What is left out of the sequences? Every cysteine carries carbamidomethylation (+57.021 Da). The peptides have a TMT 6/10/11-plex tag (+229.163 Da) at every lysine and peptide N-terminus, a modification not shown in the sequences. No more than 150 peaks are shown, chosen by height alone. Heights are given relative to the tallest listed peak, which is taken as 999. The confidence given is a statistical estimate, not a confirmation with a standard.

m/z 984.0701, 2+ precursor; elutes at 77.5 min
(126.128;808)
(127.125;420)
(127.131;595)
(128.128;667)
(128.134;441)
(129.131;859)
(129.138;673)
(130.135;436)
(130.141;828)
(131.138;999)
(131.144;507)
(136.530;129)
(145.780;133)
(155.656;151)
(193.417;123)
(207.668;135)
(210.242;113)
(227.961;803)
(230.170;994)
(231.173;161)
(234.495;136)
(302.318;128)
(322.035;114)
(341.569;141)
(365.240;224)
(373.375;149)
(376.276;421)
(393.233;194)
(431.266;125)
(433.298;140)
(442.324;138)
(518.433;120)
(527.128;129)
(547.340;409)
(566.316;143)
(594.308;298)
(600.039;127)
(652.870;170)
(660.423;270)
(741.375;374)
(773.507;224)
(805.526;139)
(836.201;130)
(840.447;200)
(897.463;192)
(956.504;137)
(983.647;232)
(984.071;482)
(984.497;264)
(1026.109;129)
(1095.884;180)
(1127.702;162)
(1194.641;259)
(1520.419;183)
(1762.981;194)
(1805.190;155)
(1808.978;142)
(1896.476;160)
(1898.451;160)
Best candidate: YSNFVGSPILLNGK, probability 0.99
Modifications: only the fixed ones
Molecular formula: C86[13C]8H149N19[15N]2O24
Monoisotopic mass: 1966.1293 Da
Error: -1.9 ppm
Bonds covered: 10 of 13
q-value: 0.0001
From protein: Heat shock protein 75 kDa, mitochondrial (Trap1, A1Z6L9)
Location: 265-278
Species: Drosophila melanogaster
Interpreted peaks:
y1: 376.276
y2: 433.298
y3: 547.340
y4: 660.423
y5: 773.507
y9: 1127.702
b1: 393.233
b3: 594.308
b4: 741.375
b5: 840.447
b6: 897.463
b9: 1194.641
a1: 365.240
a3: 566.316
prec^2: 984.071
intact tag: 230.170
tag reporter: 126.128
tag reporter: 127.125
tag reporter: 127.131
tag reporter: 128.128
tag reporter: 128.134
tag reporter: 129.131
tag reporter: 129.138
tag reporter: 130.135
tag reporter: 130.141
tag reporter: 131.138
tag reporter: 131.144
intact tag+i: 231.173

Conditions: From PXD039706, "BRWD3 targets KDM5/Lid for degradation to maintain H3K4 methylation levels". Sample origin: Drosophila melanogaster. Digestion: trypsin. The peptide ions were fragmented by HCD; the mass spectrometer was Orbitrap Fusion.